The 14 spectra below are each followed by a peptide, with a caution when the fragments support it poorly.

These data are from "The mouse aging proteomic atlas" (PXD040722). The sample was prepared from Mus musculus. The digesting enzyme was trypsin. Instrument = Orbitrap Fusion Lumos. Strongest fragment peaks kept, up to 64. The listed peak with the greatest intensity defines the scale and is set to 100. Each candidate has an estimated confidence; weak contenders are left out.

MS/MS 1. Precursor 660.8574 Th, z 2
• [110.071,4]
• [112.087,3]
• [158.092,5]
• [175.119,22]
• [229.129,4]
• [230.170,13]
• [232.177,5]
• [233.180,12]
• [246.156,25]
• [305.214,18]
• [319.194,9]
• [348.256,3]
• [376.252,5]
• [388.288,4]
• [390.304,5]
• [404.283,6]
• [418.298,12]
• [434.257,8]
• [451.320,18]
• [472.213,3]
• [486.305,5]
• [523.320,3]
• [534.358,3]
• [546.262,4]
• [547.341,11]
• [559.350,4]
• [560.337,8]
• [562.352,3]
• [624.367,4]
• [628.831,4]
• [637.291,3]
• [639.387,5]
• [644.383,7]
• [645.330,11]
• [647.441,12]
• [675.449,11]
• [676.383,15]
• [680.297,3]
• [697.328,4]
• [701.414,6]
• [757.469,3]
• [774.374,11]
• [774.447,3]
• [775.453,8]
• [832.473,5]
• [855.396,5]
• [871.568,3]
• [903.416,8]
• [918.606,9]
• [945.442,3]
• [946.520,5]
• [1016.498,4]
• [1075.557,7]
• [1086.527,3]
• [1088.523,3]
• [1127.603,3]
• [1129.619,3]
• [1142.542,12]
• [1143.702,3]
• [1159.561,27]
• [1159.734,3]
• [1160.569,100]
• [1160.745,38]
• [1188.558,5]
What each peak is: 175.12 [y1 +R], 246.16 [y2 +A], 546.26 [y5 +GNQ[+0.9840]], 645.33 [y6 +V], 774.37 [y7 +E], 903.42 [y8 +E], 418.30 [b1 +[+304.2071]-L], 547.34 [b2 +E], 676.38 [b3 +E], 775.45 [b4 +V], 832.47 [b5 +G], 946.52 [b6 +N], 1075.56 [b7 +Q[+0.9840]], 158.09 [y1-NH3], 229.13 [y2-NH3], 472.21 [y4-NH3], 390.30 [a1], 112.09 [R-NH3 immonium], 305.21 [whole tag]
Leading candidate: [+304.2071]-LEEVGNQ[+0.9840]AR (98%)
Monoisotopic mass: 1319.7006 Da
Protein's organism: Mus musculus
Order not fixed by the main ion series: none

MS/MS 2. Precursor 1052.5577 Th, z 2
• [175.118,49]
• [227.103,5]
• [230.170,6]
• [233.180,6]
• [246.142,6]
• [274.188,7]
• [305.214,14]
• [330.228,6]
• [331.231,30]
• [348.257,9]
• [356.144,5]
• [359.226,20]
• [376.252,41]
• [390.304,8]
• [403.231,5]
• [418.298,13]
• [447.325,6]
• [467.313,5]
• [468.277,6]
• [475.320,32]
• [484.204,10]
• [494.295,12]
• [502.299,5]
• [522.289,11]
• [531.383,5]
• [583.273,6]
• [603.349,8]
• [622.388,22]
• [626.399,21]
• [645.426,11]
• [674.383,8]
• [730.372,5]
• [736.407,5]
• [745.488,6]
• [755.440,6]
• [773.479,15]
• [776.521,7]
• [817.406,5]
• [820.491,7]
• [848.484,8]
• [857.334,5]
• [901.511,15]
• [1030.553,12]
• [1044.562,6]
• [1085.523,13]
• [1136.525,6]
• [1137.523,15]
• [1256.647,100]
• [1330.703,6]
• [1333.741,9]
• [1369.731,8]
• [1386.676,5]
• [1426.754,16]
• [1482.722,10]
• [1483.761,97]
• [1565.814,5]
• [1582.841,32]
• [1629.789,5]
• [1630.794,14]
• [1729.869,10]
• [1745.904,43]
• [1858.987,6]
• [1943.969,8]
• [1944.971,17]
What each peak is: 175.12 [y1 +R], 626.40 [y5], 755.44 [y6 +E], 1482.72 [y12], 1629.79 [y13 +F], 376.25 [b1 +[+304.2071]-A], 475.32 [b2 +V], 622.39 [b3 +F], 848.48 [b5 +PE], 1085.52 [y8-NH3], 348.26 [a1], 447.33 [a2], 820.49 [a5], 356.14 [internal EEP], 305.21 [whole tag]
Leading candidate: [+304.2071]-AVFPEGPW[+31.9898]EEPLQLR (85%)
Monoisotopic mass: 2103.0961 Da
Protein's organism: Mus musculus
Order not fixed by the main ion series: P4-E5, G6-E9, P11-L14

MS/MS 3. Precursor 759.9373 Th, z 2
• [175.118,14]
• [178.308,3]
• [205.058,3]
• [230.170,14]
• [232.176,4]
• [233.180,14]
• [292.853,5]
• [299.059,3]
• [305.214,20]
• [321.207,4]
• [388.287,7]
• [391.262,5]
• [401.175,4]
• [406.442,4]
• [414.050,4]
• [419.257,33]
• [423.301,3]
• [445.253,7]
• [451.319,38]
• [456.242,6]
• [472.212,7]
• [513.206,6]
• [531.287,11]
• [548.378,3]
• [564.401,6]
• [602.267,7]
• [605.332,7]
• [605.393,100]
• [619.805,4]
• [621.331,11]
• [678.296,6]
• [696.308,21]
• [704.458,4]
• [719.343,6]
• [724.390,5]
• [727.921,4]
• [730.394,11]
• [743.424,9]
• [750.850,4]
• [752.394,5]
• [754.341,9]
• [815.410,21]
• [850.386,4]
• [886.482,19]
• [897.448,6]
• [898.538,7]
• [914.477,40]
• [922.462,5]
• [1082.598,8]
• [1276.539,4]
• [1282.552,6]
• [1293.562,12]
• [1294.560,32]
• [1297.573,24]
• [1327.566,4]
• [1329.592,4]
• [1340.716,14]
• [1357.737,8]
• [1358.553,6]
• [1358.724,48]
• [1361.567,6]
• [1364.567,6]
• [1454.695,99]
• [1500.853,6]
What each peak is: 451.32 [y1 +K[+304.2071]], 605.39 [y3 +PG], 704.46 [y4 +V], 898.54 [y6 +HG], 419.26 [b1 +[+304.2071]-N], 621.33 [b2 +W[+15.9949]], 815.41 [b4 +HG], 914.48 [b5 +V], 897.45 [b5-NH3], 391.26 [a1], 730.39 [a3], 886.48 [a5], 305.21 [whole tag]
Leading candidate: [+304.2071]-NW[+15.9949]HGVPGK[+304.2071] (55%)

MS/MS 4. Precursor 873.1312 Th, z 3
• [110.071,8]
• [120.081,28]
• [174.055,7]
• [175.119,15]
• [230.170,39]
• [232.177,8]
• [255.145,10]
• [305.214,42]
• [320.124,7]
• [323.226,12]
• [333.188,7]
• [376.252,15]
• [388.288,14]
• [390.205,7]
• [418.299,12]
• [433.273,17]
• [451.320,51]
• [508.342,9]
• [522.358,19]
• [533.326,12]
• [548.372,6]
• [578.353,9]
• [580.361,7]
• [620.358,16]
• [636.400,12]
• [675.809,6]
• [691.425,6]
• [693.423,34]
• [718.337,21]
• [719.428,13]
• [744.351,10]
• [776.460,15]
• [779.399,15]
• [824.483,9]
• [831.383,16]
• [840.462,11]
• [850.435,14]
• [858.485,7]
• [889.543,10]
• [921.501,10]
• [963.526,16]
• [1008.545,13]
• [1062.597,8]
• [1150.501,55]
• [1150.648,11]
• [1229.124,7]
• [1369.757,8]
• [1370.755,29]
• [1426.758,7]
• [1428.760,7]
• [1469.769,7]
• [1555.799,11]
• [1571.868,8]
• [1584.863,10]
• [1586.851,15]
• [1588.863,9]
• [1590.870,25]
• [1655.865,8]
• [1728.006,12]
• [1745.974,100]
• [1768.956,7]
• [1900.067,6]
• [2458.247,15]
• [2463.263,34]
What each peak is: 175.12 [y1 +R], 718.34 [y6], 1150.65 [y7 +K[+304.2071]], 1426.76 [y9 +FE], 1555.80 [y10 +E], 433.27 [b1 +[+304.2071]-Q], 779.40 [b3 +QW[+31.9898]], 850.44 [b4 +A], 963.53 [b5 +L], 1062.60 [b6 +V], 1900.07 [b10], 255.15 [y2-NH3], 533.33 [a2], 120.08 [F immonium], 305.21 [whole tag]
Leading candidate: [+304.2071]-QQW[+31.9898]ALVEFEK[+304.2071]PVTC[+45.9877]PR (40%)

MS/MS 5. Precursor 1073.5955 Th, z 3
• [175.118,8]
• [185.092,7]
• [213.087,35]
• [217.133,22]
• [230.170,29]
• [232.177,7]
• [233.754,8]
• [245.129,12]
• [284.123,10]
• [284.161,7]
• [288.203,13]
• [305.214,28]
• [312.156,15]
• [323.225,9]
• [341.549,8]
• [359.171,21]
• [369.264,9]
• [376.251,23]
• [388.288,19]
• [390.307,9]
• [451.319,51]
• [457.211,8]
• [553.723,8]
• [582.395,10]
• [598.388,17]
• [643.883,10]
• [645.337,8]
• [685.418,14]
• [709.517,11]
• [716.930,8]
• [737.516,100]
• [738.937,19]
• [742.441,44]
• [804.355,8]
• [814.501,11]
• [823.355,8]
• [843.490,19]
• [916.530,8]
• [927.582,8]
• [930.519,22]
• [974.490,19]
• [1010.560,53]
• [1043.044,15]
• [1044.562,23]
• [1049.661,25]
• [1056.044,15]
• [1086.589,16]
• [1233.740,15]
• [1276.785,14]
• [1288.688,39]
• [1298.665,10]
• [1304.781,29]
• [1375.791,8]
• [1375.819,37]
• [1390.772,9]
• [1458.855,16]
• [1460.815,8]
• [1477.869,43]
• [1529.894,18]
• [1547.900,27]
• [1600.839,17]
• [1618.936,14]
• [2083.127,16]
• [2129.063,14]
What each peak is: 451.32 [y1 +K[+304.2071]], 598.39 [y2 +F], 685.42 [y3 +S], 742.44 [y4 +G], 843.49 [y5 +T], 930.52 [y6 +S], 1044.56 [y7 +N], 1288.69 [y9 +PF], 737.52 [b1 +[+304.2071]-K[+304.2071]], 369.26 [b1++], 1049.66 [b4 +PNT], 1233.74 [b6 +PS], 1304.78 [b7 +A], 1375.82 [b8 +A], 738.94 [b9++ +T], 1547.90 [b10 +A], 1618.94 [b11 +A], 643.88 [b7-H2O++], 1458.86 [b9-H2O], 1529.89 [b10-H2O], 709.52 [a1], 1276.79 [a7], 185.09 [internal PS], 213.09 [internal PD], 217.13 [internal PF-CO], 245.13 [internal PF], 284.12 [internal APD], 312.16 [internal PDV], 359.17 [internal PFN], 305.21 [whole tag]
Leading candidate: [+304.2071]-K[+304.2071]PNTPSAATAAPDVPFNSTGSFK[+304.2071] with an M+1 precursor (99%)
Monoisotopic mass: 3216.7601 Da
Protein's organism: Mus musculus
Order not fixed by the main ion series: P2-T4, P5-S6, P12-V14, P15-F16

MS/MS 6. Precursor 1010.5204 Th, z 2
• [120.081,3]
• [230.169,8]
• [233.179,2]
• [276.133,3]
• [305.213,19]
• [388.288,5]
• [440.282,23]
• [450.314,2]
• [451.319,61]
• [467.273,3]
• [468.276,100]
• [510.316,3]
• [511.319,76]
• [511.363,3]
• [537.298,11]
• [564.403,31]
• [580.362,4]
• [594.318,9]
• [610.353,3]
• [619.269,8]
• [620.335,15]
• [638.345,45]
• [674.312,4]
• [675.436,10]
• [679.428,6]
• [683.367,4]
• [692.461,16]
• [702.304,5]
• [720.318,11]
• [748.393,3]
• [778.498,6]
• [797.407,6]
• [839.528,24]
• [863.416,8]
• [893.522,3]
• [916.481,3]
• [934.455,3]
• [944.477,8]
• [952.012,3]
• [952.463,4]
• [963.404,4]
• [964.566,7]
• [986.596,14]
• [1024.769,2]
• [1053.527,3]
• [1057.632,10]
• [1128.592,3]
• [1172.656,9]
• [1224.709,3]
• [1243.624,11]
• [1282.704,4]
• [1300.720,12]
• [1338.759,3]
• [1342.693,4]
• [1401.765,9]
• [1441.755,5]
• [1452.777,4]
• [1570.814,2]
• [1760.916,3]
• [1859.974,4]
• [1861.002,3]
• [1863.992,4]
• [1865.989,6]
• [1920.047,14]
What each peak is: 451.32 [y1 +K[+304.2071]], 564.40 [y2 +I], 692.46 [y3 +Q], 839.53 [y4 +F], 986.60 [y5 +F], 1057.63 [y6 +A], 1172.66 [y7 +D], 1300.72 [y8 +Q], 1401.77 [y9 +T], 468.28 [b1 +[+304.2071]-Y], 619.27 [b2 +C[+47.9847]], 720.32 [b3 +T], 963.40 [b5 +QD], 675.44 [y3-NH3], 1282.70 [y8-H2O], 702.30 [b3-H2O], 440.28 [a1], 276.13 [internal FQ], 120.08 [F immonium], 305.21 [whole tag]
Leading candidate: [+304.2071]-YC[+47.9847]TQDAFFQIK[+304.2071] (40%)

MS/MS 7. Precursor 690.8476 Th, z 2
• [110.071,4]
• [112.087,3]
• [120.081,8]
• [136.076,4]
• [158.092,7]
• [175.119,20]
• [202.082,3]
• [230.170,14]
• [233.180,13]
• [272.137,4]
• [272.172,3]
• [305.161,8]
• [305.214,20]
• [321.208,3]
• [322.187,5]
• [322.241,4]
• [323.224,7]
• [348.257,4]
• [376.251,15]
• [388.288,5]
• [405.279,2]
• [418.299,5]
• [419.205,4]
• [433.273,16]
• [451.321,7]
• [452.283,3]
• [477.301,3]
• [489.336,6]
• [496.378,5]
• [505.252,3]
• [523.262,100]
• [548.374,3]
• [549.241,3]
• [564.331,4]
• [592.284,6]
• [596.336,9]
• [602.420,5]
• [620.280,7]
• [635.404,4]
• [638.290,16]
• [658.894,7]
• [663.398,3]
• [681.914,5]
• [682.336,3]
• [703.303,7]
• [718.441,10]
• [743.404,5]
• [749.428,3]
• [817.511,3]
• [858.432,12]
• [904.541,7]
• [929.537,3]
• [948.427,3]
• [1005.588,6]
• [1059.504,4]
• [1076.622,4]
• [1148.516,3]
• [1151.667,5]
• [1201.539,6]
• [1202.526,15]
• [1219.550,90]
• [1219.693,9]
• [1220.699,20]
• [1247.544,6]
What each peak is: 175.12 [y1 +R], 322.19 [y2 +F], 523.26 [y4 +SN], 638.29 [y5 +N[+0.9840]], 948.43 [y7 +YF], 433.27 [b1 +[+304.2071]-Q], 596.34 [b2 +Y], 743.40 [b3 +F], 858.43 [b4 +N[+0.9840]], 1059.50 [b6 +SN], 158.09 [y1-NH3], 305.16 [y2-NH3], 419.21 [y3-NH3], 505.25 [y4-H2O], 620.28 [y5-H2O], 405.28 [a1], 682.34 [prec-NH3++], 112.09 [R-NH3 immonium], 120.08 [F immonium], 136.08 [Y immonium], 305.21 [whole tag]
Leading candidate: [+304.2071]-QYFN[+0.9840]SNFR (99%)
Monoisotopic mass: 1379.6795 Da
Protein's organism: Mus musculus
Order not fixed by the main ion series: S5-N6

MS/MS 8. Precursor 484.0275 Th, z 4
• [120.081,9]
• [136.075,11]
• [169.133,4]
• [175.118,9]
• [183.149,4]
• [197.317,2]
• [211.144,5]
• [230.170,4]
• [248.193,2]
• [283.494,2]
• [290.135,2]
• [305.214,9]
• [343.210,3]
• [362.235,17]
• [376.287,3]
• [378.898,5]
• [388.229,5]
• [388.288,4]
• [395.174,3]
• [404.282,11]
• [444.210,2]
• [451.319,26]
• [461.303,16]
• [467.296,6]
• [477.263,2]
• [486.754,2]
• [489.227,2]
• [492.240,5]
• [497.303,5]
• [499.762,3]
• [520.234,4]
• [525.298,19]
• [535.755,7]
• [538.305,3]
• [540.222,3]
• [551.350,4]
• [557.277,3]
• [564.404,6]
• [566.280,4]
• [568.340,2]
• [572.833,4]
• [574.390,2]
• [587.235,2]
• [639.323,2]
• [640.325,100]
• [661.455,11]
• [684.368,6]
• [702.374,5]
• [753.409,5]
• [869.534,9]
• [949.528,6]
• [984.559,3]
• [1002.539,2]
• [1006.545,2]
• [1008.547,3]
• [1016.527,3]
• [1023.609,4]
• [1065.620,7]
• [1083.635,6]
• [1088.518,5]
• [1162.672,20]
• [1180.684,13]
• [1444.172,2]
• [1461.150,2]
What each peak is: 451.32 [y1 +K[+304.2071]], 564.40 [y2 +I], 661.46 [y3 +P], 984.56 [y6 +D[+23.9581]AI], 1083.64 [y7 +V], 1180.68 [y8 +P], 362.24 [b1 +[+304.2071]-G], 525.30 [b2 +Y], 640.33 [b3 +D], 753.41 [b4 +L], 949.53 [b6 +PV], 1088.52 [b7 +D[+23.9581]], 1065.62 [y7-H2O], 1162.67 [y8-H2O], 497.30 [a2], 183.15 [internal LP-CO], 211.14 [internal LP], 520.23 [internal PVD[+23.9581]AI], 136.08 [Y immonium], 305.21 [whole tag]
Leading candidate: [+304.2071]-GYDLPVDAIPIK[+304.2071] with an aluminium ion in place of three protons (+23.958 Da) (unlocalised) (90%)
Protein's organism: Mus musculus

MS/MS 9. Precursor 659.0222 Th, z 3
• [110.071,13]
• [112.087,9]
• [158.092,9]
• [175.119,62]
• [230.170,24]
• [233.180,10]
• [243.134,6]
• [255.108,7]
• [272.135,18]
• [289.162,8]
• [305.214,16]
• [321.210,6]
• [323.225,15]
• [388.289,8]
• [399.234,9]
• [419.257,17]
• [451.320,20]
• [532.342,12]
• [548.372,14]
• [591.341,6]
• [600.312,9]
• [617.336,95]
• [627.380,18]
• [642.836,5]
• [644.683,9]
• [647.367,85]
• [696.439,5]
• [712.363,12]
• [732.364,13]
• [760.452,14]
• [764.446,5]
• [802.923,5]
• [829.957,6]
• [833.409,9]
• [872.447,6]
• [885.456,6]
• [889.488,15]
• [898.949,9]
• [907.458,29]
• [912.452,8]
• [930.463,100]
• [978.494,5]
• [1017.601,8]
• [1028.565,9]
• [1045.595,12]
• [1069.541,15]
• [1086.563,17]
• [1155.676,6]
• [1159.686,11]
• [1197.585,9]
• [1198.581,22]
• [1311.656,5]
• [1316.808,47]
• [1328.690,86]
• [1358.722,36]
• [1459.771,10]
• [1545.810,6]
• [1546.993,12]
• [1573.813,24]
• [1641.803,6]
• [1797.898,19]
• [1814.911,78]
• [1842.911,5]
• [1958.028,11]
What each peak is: 175.12 [y1 +R], 289.16 [y2 +N], 617.34 [y5 +TNL], 732.36 [y6 +D], 833.41 [y7 +T], 930.46 [y8 +P], 1086.56 [y9 +R], 1328.69 [y11 +IE], 419.26 [b1 +[+304.2071]-N], 532.34 [b2 +L], 647.37 [b3 +D], 760.45 [b4 +I], 889.49 [b5 +E], 1045.60 [b6 +R], 1358.72 [b9 +PTD], 1459.77 [b10 +T], 1573.81 [b11 +N], 158.09 [y1-NH3], 272.14 [y2-NH3], 600.31 [y5-NH3], 912.45 [y8-H2O], 1069.54 [y9-NH3], 1198.58 [y10-NH3], 1311.66 [y11-NH3], 1028.57 [b6-NH3], 1017.60 [a6], 1545.81 [a11], 243.13 [internal IE], 399.23 [internal IER], 112.09 [R-NH3 immonium], 305.21 [whole tag]
Leading candidate: [+304.2071]-NLDIERPTDTNLNR (75%)

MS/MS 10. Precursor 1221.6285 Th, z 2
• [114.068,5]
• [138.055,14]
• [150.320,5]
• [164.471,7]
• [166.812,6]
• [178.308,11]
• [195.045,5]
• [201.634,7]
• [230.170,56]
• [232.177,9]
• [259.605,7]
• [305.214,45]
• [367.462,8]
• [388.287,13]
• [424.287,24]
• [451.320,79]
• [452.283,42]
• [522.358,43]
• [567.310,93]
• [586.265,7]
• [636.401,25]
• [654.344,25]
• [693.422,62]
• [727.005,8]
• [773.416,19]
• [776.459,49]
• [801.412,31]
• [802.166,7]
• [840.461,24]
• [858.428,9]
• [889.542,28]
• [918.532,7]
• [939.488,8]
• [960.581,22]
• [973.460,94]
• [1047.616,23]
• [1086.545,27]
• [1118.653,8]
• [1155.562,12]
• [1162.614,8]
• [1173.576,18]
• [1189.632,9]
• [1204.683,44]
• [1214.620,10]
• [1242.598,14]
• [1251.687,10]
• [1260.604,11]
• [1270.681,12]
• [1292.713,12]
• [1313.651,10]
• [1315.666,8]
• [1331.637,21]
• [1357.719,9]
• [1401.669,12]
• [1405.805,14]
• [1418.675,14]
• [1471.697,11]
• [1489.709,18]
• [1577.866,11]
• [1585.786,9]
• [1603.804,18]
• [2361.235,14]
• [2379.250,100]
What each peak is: 451.32 [y1 +K[+304.2071]], 522.36 [y2 +A], 636.40 [y3 +N], 693.42 [y4 +G], 840.46 [y5 +M[+15.9949]], 452.28 [b1 +[+304.2071]-F], 567.31 [b2 +D], 654.34 [b3 +S], 801.41 [b4 +F], 858.43 [b5 +G], 973.46 [b6 +D], 1086.55 [b7 +L], 1173.58 [b8 +S], 1260.60 [b9 +S], 1331.64 [b10 +A], 1418.68 [b11 +S], 1489.71 [b12 +A], 776.46 [y5-CH4SO], 889.54 [y6-CH4SO], 960.58 [y7-CH4SO], 1047.62 [y8-CH4SO], 1118.65 [y9-CH4SO], 1292.71 [y11-CH4SO], 1405.81 [y12-CH4SO], 1155.56 [b8-H2O], 1242.60 [b9-H2O], 1471.70 [b12-H2O], 424.29 [a1], 773.42 [a4], 1189.63 [prec-CH4SO++], 305.21 [whole tag]
Leading candidate: [+304.2071]-FDSFGDLSSASAIM[+15.9949]GNAK[+304.2071] (99%)
Monoisotopic mass: 2441.2394 Da
Specificity: one end was not made by the enzyme
Order not fixed by the main ion series: none

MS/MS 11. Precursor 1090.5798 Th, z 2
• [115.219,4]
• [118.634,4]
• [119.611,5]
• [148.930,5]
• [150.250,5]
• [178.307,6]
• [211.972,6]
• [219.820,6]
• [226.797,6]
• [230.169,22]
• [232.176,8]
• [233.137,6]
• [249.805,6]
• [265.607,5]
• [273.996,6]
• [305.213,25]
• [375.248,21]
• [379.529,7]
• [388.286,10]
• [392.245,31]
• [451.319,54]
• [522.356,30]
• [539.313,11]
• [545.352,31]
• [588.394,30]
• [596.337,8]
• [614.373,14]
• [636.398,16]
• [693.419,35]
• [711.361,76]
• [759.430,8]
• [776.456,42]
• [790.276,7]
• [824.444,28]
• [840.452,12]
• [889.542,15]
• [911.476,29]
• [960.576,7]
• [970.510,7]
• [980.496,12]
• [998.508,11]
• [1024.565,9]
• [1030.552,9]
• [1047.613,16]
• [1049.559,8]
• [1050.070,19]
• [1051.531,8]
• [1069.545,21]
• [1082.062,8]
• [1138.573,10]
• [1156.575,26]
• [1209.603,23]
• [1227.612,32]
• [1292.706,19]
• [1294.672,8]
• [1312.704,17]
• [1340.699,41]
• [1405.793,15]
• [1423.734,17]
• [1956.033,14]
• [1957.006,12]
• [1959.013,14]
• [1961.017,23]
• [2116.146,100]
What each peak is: 451.32 [y1 +K[+304.2071]], 522.36 [y2 +A], 636.40 [y3 +N], 693.42 [y4 +G], 840.45 [y5 +M[+15.9949]], 1024.57 [y7 +AI], 392.25 [b1 +[+304.2071]-S], 539.31 [b2 +F], 596.34 [b3 +G], 711.36 [b4 +D], 824.44 [b5 +L], 911.48 [b6 +S], 998.51 [b7 +S], 1069.55 [b8 +A], 1156.58 [b9 +S], 1227.61 [b10 +A], 1340.70 [b11 +I], 776.46 [y5-CH4SO], 889.54 [y6-CH4SO], 960.58 [y7-CH4SO], 1047.61 [y8-CH4SO], 1292.71 [y11-CH4SO], 1405.79 [y12-CH4SO], 980.50 [b7-H2O], 1051.53 [b8-H2O], 1138.57 [b9-H2O], 1209.60 [b10-H2O], 1423.73 [b12-CH4SO], 970.51 [a7], 1312.70 [a11], 1082.06 [prec-NH3++], 305.21 [whole tag]
Leading candidate: [+304.2071]-SFGDLSSASAIM[+15.9949]GNAK[+304.2071] (99%)
Monoisotopic mass: 2179.1440 Da
Specificity: one end was not made by the enzyme
Order not fixed by the main ion series: none

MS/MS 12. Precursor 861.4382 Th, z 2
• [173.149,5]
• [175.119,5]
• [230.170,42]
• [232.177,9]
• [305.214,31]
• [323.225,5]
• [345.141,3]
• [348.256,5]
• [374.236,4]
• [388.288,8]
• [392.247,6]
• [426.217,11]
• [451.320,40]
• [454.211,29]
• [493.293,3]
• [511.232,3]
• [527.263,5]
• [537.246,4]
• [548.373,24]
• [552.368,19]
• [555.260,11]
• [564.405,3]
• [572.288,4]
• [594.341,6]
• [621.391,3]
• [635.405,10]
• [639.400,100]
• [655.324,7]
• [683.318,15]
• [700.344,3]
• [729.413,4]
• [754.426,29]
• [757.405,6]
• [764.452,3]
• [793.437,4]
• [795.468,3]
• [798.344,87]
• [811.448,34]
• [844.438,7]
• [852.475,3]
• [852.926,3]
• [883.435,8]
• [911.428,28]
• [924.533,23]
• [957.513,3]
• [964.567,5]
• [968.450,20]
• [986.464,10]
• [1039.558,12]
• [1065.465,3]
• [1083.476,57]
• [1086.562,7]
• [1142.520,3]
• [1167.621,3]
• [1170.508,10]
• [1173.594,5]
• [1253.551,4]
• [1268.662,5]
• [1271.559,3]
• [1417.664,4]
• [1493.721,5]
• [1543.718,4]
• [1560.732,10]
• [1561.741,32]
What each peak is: 451.32 [y1 +K[+304.2071]], 552.37 [y2 +T], 639.40 [y3 +S], 754.43 [y4 +N[+0.9840]], 811.45 [y5 +G], 924.53 [y6 +L], 1039.56 [y7 +D], 1167.62 [y8 +Q], 1268.66 [y9 +T], 454.21 [b1 +[+304.2071]-C[+45.9877]], 555.26 [b2 +T], 683.32 [b3 +Q], 798.34 [b4 +D], 911.43 [b5 +L], 968.45 [b6 +G], 1083.48 [b7 +N[+0.9840]], 1170.51 [b8 +S], 1271.56 [b9 +T], 621.39 [y3-H2O], 793.44 [y5-H2O], 537.25 [b2-H2O], 1065.47 [b7-H2O], 1253.55 [b9-H2O], 426.22 [a1], 527.26 [a2], 655.32 [a3], 883.44 [a5], 1142.52 [a8], 852.93 [prec-NH3++], 345.14 [internal TQD], 305.21 [whole tag]
Leading candidate: [+304.2071]-C[+45.9877]TQDLGN[+0.9840]STK[+304.2071] (90%)
Protein's organism: Mus musculus

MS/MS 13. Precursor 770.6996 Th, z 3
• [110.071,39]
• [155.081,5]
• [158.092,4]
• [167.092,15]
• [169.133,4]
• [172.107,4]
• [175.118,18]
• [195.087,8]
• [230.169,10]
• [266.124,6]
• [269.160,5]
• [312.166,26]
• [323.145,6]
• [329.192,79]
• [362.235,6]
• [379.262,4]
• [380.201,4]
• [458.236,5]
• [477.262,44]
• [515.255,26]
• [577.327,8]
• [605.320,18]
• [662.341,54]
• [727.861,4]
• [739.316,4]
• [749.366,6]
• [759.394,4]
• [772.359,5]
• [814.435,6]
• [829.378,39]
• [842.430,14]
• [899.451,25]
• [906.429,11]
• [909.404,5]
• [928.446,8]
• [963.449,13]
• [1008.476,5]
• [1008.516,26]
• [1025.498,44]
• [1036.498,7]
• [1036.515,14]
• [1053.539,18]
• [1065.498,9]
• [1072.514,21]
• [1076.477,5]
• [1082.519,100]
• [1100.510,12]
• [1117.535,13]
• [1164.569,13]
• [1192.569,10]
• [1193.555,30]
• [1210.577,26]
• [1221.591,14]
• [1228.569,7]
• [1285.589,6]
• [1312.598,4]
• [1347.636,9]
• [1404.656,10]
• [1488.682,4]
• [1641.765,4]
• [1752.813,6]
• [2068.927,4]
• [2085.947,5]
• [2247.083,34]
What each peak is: 175.12 [y1 +R], 329.19 [y3 +PG], 458.24 [y4 +E], 515.26 [y5 +G], 772.36 [y7 +QE], 829.38 [y8 +G], 928.45 [y9 +V], 1025.50 [y10 +P], 1082.52 [y11 +G], 1210.58 [y12 +Q], 1347.64 [y13 +H], 1404.66 [y14 +G], 362.24 [b1 +[+304.2071]-G], 477.26 [b2 +D], 605.32 [b3 +Q], 662.34 [b4 +G], 759.39 [b5 +P], 906.43 [b6 +M[+15.9949]], 963.45 [b7 +G], 1100.51 [b8 +H], 1228.57 [b9 +Q], 1285.59 [b10 +G], 158.09 [y1-NH3], 312.17 [y3-NH3], 1008.48 [y10-NH3], 1065.50 [y11-NH3], 1192.57 [y12-H2O], 1193.56 [y12-NH3], 1641.77 [y17-CH4SO], 842.43 [b6-CH4SO], 899.45 [b7-CH4SO], 1036.52 [b8-CH4SO], 1164.57 [b9-CH4SO], 1221.59 [b10-CH4SO], 577.33 [a3], 1072.51 [a8], 749.37 [prec-CH4SO+++], 155.08 [internal GP], 167.09 [internal GH-CO], 195.09 [internal GH], 266.12 [internal HQ], 323.15 [internal GHQ], 110.07 [H immonium]
Leading candidate: [+304.2071]-GDQGPM[+15.9949]GHQGPVGQEGEPGR (99%)
Monoisotopic mass: 2309.0779 Da
Protein's organism: Mus musculus
Order not fixed by the main ion series: Q14-E15, P18-G19

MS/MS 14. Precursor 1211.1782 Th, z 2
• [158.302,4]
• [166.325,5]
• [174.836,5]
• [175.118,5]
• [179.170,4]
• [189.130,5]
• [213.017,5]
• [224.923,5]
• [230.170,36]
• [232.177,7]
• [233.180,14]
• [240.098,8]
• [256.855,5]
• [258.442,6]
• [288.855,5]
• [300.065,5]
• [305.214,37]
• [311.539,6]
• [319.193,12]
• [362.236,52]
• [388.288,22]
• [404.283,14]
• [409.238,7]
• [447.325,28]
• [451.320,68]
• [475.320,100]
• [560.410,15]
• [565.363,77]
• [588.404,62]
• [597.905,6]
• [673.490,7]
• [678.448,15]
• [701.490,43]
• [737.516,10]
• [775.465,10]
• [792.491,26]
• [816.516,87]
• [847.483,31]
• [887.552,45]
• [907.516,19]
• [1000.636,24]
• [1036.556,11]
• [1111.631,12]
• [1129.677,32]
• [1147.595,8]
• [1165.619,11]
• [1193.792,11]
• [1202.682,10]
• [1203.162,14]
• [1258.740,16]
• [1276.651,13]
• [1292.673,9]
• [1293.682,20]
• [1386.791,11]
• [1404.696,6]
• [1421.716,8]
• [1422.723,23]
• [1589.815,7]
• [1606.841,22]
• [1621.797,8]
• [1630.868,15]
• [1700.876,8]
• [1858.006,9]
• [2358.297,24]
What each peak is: 451.32 [y1 +K[+304.2071]], 565.36 [y2 +N], 678.45 [y3 +I], 792.49 [y4 +N], 907.52 [y5 +D], 1036.56 [y6 +E], 1292.67 [y8 +QQ], 1421.72 [y9 +E], 362.24 [b1 +[+304.2071]-G], 475.32 [b2 +I], 588.40 [b3 +I], 701.49 [b4 +L], 816.52 [b5 +D], 887.55 [b6 +A], 1000.64 [b7 +L], 1129.68 [b8 +E], 775.47 [y4-NH3], 1147.60 [y7-NH3], 1404.70 [y9-NH3], 447.33 [a2], 560.41 [a3], 673.49 [a4], 305.21 [whole tag]
Leading candidate: [+304.2071]-GIILDALEQQEDNINK[+304.2071] (99%)
Monoisotopic mass: 2420.3408 Da
Protein's organism: Mus musculus
Specificity: one end was not made by the enzyme
Order not fixed by the main ion series: none